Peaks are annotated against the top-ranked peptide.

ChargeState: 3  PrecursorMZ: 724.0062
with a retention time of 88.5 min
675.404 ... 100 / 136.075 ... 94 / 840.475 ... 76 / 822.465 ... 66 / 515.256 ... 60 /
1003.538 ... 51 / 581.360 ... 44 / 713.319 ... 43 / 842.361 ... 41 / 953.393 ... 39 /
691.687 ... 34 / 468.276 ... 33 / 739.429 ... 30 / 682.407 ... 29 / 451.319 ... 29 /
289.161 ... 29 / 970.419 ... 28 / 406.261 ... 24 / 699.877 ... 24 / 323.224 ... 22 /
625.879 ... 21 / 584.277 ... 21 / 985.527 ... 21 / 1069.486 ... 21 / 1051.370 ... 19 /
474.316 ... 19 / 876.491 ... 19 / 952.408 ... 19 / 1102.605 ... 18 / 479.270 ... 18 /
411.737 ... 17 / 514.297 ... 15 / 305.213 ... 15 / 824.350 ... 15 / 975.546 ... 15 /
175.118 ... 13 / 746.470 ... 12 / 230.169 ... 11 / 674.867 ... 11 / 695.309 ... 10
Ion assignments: {"175.12": "y1", "289.16": "y3", "515.26": "y5", "468.28": "b1", "581.36": "b2", "682.41": "b3", "739.43": "b4", "840.48": "b5", "1003.54": "b6", "1102.61": "b7", "584.28": "y6-H3PO4", "713.32": "y7-H3PO4", "842.36": "y8-H3PO4", "970.42": "y9-H3PO4", "1051.37": "y9-NH3", "1069.49": "y10-H3PO4", "822.47": "b5-H2O", "985.53": "b6-H2O", "975.55": "a6", "136.08": "imm(Y)", "305.21": "intact tag"}
Call: (tmtpro)-YLTGTYVQEES(ph)PEGGR
Chance of being right: 0.99
Modifications: a TMTpro tag on the N-terminus and phosphorylation on S11; Precursor error: +0.7 ppm; Explained intensity: 63%; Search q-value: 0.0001

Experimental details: Sample details: fraction: 1. Digested with trypsin. For these spectra the fragmentation method was HCD.